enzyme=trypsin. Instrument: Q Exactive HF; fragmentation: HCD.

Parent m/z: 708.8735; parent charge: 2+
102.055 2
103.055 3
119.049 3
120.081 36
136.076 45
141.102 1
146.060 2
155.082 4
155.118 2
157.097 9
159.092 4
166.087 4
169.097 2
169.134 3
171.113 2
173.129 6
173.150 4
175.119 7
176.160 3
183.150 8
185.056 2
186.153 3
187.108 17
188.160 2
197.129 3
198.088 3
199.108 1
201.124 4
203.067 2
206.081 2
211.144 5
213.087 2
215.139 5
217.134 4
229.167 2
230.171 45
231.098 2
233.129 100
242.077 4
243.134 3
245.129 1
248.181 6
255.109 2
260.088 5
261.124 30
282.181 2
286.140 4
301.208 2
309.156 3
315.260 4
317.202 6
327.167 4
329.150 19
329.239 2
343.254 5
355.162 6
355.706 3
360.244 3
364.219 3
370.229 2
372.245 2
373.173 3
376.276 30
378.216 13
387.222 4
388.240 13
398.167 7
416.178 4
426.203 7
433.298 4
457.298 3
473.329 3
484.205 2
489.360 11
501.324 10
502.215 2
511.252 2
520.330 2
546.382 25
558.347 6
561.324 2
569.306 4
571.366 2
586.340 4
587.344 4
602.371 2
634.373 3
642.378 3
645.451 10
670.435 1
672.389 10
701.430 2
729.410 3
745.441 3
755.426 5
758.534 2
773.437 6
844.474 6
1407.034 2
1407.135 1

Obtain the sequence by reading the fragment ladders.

Precursor record: m/z 708.8735 | charge 2+ | neutral mass 1415.732 Da.

y ladder, read from the C-terminal end, beginning with water plus a proton (19.018):
y1 166.087: +147.069 = F
y2 329.150: +163.063 = Y
y3 426.203: +97.053 = P
Between the last y ion and the whole peptide (MH+): 990.54 = a stretch of undetermined residues

The b series is read from the N-terminus and starts from a proton (1.007):
b1 317.202: +316.195 = S with the terminal +229.16
b2 388.240: +71.038 = A
b3 501.324: +113.084 = L/I
b4 558.347: +57.023 = G
b5 672.389: +114.042 = N
b6 773.437: +101.048 = T
b7 844.474: +71.037 = A

From b 844.474, y 426.203 and the neutral mass: 147.07 = F

Result: (tmt)-SALGNTAFPYF, 1415.729 Da (calculated). Caveat: nothing in these steps tells L from I.

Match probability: 0.99
Identified fragments:
166.087 y1
329.150 y2
426.203 y3
317.202 b1
388.240 b2
501.324 b3
558.347 b4
672.389 b5
773.437 b6
844.474 b7
370.229 b2-H2O
755.426 b6-H2O
360.244 a2
473.329 a3
745.441 a6
120.081 imm F
136.076 imm Y
230.171 tag ion